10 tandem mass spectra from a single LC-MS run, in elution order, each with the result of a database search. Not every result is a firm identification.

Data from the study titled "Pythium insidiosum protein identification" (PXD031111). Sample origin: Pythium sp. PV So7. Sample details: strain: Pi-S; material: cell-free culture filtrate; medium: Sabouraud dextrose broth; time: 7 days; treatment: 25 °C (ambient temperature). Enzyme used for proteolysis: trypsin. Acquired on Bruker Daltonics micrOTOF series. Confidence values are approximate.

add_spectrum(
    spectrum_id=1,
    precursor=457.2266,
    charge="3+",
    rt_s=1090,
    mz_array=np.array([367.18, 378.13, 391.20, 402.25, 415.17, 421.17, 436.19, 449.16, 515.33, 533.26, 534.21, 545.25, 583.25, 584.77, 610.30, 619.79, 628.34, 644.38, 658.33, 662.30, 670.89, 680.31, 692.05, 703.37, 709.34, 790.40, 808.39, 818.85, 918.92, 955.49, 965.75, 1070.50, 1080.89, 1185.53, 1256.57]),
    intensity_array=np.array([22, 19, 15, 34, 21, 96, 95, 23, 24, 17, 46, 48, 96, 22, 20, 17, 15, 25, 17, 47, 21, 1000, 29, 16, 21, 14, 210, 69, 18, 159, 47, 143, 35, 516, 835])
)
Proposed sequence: none found

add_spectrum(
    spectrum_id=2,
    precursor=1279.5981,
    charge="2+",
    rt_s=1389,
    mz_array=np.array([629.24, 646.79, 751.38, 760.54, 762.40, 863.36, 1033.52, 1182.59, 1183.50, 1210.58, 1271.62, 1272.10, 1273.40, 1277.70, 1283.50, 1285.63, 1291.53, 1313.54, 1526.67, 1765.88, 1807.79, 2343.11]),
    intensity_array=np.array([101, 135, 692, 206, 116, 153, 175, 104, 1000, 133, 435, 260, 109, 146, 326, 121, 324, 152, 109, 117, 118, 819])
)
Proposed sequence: NTPGC(+57.02)VAYTFVNSNPGQPAC(+57.02)YLK
Posterior probability: 0.60
Peak annotations:
751.38	y6
863.36	b8
1033.52	y9
1210.58	b11
1807.79	b17
2343.11	y21

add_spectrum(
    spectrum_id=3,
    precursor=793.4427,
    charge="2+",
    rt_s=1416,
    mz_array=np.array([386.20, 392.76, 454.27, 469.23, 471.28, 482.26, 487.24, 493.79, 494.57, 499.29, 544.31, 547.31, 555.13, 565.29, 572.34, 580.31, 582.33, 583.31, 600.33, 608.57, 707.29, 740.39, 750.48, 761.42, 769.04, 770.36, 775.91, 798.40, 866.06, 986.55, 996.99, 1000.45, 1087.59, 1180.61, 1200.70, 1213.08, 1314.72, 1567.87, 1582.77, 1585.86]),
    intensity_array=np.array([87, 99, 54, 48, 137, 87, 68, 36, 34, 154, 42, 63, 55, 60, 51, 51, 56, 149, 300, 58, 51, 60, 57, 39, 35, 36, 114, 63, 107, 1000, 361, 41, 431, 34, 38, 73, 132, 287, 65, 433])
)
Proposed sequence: TGINLTPQTIAELSK
Posterior probability: 0.90
PTMs: none
Monoisotopic mass: 1584.8723 Da
Error: -0.9 ppm
Protein match: 4-hydroxy-tetrahydrodipicolinate synthase (Poli38472_002203, A0A8K1CH39)
Protein positions: 188-202
Order not fixed by the main ion series: T1-I3, P7-I10, A11-K15
Peak annotations:
386.20	b4
482.26	b5-NH3
493.79	y9 2+
499.29	b5
544.31	y10 2+
547.31	y5
572.34	a6
582.33	b6-H2O
583.31	b6-NH3
600.33	b6
986.55	y9
1087.59	y10
1200.70	y11
1314.72	y12

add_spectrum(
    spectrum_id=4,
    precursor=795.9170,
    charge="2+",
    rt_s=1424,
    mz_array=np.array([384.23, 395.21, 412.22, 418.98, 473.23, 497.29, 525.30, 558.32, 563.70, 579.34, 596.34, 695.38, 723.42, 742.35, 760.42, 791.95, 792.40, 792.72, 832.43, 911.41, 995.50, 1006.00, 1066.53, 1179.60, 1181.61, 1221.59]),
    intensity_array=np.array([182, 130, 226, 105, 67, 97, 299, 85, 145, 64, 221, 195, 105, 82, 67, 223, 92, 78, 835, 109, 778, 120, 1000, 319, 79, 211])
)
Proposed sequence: (+57.02)-SGPILAYPVNEFAR
Posterior probability: 0.35
Peak annotations:
384.23	a4
412.22	b4
525.30	b5
558.32	internal PILAY
596.34	b6
695.38	y12 2+
832.43	y7
995.50	y8
1066.53	y9
1179.60	y10

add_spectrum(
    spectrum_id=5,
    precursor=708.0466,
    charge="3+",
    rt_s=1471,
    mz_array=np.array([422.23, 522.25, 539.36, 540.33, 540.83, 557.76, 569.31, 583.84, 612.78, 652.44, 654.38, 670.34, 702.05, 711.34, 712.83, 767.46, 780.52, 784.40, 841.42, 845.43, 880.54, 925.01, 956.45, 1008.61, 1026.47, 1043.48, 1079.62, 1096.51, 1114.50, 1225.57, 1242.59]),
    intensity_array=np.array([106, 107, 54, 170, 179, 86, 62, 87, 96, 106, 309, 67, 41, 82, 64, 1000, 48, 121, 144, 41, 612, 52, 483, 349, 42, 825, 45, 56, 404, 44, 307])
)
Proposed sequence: DIKSPIIIQASN(+0.98)GGSAFFAGK
Posterior probability: 0.99
PTMs: deamidation on N12
Monoisotopic mass: 2121.1106 Da
Error: +3.5 ppm
Protein match: fructose-bisphosphate aldolase (P43SY_000986, A0AAD5M1U4)
Protein positions: 51-71
Order not fixed by the main ion series: D1-I6, G14-A16, F18-K21
Peak annotations:
422.23	y4
522.25	y11 2+
540.33	b10 2+
540.83	b10 2+ 13C
557.76	y12 2+
569.31	y5
583.84	b11 2+
612.78	y13-H2O 2+
654.38	b6
702.05	precursor-H2O 3+
767.46	b7
784.40	y8
841.42	y9
880.54	b8
956.45	y10
1008.61	b9
1026.47	y11-NH3
1043.48	y11
1096.51	y12-H2O
1114.50	y12
1225.57	y13-NH3
1242.59	y13

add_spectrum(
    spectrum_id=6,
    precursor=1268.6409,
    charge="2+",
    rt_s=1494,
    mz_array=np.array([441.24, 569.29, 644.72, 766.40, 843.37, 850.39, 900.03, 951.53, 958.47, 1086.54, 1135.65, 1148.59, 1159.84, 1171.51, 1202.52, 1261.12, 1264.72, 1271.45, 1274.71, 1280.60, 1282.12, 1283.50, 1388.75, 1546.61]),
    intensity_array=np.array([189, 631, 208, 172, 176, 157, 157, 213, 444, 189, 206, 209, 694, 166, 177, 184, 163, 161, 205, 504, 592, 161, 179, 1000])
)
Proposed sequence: AAVAQQPVSVAIEADQPEFQFYK
Posterior probability: 0.60
Peak annotations:
441.24	b5
951.53	b10
958.47	y7
1086.54	y8
1135.65	b12

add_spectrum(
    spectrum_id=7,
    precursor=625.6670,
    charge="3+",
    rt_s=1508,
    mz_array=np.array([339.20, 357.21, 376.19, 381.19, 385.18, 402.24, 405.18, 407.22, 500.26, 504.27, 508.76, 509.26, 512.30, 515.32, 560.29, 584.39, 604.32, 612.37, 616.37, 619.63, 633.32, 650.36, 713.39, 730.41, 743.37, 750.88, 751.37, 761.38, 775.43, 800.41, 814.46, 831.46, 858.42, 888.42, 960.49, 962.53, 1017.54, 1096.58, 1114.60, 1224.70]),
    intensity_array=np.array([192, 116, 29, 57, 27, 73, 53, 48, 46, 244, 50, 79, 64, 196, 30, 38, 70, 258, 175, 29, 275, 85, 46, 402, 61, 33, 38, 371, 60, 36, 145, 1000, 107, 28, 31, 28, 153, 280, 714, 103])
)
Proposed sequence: (+57.02)-VTVFEQPWTNTLQVR
Posterior probability: 0.70
Peak annotations:
339.20	b3-H2O
357.21	b3
385.18	internal PWT
402.24	y3
504.27	b4
515.32	y4
616.37	y5
633.32	b5
713.39	y6-NH3
730.41	y6
743.37	b6-H2O
750.88	y12-H2O 2+
751.37	y12-NH3 2+
761.38	b6
800.41	y13-H2O 2+
831.46	y7
858.42	b7
1017.54	y8
1096.58	y9-H2O
1114.60	y9

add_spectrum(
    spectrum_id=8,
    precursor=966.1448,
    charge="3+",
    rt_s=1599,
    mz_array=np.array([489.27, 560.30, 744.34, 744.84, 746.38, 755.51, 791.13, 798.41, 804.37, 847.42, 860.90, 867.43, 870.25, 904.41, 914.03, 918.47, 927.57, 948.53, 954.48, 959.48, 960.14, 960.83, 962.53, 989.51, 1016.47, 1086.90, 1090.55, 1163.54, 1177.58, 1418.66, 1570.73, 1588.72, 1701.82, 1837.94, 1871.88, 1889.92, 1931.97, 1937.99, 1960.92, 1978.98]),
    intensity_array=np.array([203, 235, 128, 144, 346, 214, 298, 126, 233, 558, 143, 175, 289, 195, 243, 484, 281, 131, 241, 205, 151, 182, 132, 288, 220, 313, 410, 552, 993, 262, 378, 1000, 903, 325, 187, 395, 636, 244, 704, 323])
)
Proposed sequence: none found

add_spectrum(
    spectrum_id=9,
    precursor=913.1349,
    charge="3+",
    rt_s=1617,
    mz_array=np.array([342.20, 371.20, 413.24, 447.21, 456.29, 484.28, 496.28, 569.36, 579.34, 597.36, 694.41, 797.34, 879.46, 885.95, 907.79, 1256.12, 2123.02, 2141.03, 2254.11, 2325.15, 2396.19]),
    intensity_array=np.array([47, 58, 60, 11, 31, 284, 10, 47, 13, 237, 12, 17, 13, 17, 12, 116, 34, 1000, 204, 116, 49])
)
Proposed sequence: LLDAAIPLGVVH(+57.02)GDLNDGLFSASDDR
Posterior probability: 0.30
Peak annotations:
342.20	b3
413.24	b4
447.21	y8-NH3 2+
484.28	b5
569.36	a6
579.34	b6-H2O
597.36	b6
694.41	b7
797.34	y7
1256.12	y24 2+
2123.02	y20-H2O
2141.03	y20
2254.11	y21
2325.15	y22
2396.19	y23

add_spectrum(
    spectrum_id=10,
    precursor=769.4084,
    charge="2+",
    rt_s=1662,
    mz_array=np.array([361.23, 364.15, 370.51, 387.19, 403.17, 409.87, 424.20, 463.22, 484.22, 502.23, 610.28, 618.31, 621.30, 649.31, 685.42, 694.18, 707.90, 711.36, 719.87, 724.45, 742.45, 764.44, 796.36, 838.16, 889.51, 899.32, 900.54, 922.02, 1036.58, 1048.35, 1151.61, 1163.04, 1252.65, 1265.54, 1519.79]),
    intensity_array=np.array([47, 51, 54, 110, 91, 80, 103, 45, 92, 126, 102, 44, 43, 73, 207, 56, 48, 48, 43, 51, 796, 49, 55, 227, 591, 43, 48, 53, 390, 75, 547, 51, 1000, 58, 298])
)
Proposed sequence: EFVLC(+57.02)FGTNPLIK
Posterior probability: 0.50
Peak annotations:
649.31	b5
685.42	y6
724.45	y7-H2O
742.45	y7
796.36	b6
889.51	y8